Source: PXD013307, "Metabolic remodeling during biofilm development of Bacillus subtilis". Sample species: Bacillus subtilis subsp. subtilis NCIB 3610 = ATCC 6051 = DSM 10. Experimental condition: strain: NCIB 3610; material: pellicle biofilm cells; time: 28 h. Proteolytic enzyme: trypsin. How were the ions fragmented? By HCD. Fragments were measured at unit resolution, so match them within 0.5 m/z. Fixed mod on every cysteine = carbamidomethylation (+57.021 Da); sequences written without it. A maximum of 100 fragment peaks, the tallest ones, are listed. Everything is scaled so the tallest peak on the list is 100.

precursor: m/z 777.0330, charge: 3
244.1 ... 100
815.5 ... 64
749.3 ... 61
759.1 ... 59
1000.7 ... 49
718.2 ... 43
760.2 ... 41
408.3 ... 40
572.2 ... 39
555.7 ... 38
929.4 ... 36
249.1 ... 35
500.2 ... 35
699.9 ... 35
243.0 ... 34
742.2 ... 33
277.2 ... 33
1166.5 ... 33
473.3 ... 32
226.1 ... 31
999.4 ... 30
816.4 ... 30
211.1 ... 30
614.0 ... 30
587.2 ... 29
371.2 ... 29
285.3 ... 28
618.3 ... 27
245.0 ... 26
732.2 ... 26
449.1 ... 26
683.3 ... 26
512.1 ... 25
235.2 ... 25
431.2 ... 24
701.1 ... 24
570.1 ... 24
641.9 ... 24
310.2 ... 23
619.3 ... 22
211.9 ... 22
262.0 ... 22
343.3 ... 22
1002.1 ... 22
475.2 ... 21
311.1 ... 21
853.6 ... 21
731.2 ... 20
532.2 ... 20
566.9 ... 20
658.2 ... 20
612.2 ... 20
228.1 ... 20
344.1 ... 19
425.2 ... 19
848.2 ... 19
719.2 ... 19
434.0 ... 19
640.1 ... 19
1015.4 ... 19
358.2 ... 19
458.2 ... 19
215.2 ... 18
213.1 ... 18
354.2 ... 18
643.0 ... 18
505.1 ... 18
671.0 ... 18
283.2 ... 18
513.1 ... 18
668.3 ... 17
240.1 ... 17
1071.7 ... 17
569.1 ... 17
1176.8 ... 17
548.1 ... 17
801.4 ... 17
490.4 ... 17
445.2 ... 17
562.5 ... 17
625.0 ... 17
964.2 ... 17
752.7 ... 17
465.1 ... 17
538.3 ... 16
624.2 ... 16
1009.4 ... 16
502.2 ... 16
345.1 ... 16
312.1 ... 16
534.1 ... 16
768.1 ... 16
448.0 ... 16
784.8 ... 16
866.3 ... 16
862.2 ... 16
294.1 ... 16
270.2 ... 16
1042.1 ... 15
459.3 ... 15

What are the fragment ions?
226.1 y2-H2O
243.0 b2
244.1 y2
343.3 y3
371.2 b3
408.3 y7^2+
500.2 b4
587.2 b5
619.3 y5
668.3 y12^2+
718.2 b6
719.2 b6 isotope
815.5 y7
816.4 y7 isotope
848.2 b7-NH3
929.4 y8
1000.7 y9
1166.5 b10

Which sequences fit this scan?
NQQESMFEGDYANPVLYVPK (0.99)

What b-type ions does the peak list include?
b2, b3, b4, b5, b6 and b10.

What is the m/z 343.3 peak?
The ion y3 gives the peak at m/z 343.3; it corresponds to the last 3 residues (VPK), charge 1+.

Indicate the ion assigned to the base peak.
That peak, m/z 244.1, is y2: the last 2 residues (PK), charge 1+.